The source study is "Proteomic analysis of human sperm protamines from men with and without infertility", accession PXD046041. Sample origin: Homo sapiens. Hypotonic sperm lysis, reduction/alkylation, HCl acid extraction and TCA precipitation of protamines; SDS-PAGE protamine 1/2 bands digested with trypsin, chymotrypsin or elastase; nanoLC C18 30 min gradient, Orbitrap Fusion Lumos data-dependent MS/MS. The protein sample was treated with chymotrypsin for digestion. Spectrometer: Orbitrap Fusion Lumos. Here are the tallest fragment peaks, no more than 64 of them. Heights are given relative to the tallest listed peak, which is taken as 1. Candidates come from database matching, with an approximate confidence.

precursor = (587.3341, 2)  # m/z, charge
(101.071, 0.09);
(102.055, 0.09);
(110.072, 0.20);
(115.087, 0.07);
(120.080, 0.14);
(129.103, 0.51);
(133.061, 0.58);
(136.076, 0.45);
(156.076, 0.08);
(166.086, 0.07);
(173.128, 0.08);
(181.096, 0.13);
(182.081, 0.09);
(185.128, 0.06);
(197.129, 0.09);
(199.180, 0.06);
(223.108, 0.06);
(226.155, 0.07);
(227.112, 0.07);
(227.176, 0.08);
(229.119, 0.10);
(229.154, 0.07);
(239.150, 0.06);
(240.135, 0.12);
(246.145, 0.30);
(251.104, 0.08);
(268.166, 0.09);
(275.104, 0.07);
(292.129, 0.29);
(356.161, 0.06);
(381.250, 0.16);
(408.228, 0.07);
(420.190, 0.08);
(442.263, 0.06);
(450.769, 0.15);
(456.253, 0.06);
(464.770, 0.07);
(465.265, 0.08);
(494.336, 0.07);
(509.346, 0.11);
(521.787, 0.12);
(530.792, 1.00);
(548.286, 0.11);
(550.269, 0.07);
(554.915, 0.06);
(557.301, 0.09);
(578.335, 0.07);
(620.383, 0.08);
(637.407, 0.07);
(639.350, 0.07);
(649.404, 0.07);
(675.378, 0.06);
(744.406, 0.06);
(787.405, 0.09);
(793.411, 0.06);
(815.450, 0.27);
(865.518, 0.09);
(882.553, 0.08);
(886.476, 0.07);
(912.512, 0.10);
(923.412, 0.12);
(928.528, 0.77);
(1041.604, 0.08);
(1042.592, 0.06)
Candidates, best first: {"YQQKPVALIN": "firm"}
PTMs: none
Elemental formula: C54H88N14O15
Calculated monoisotopic mass: 1172.6554 Da
Backbone bonds with an ion: 7 of 9
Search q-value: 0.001
Taxon: Bos taurus
Measured neutral mass: 1172.654 Da
Peptide ends: one end was not made by the enzyme
Peak identities:
- y1, 133.061
- y2, 246.145
- y8, 882.553
- b2, 292.129
- b3, 420.190
- b4, 548.286
- b6, 744.406
- b7, 815.450
- b7 2+, 408.228
- b8, 928.528
- b8 2+, 464.770
- b9, 1041.604
- y2-NH3, 229.119
- y8-NH3, 865.518
- b2-NH3, 275.104
- b8-NH3 2+, 456.253
- precursor-H2O 2+, 578.335
- internal AL, 185.128
- internal PV, 197.129
- internal LI-CO, 199.180
- internal KP, 226.155
- internal LI, 227.176
- internal PVA, 268.166
- internal PVAL, 381.250
- internal PVALI, 494.336
- Imm-Q, 101.071
- Imm-Y, 136.076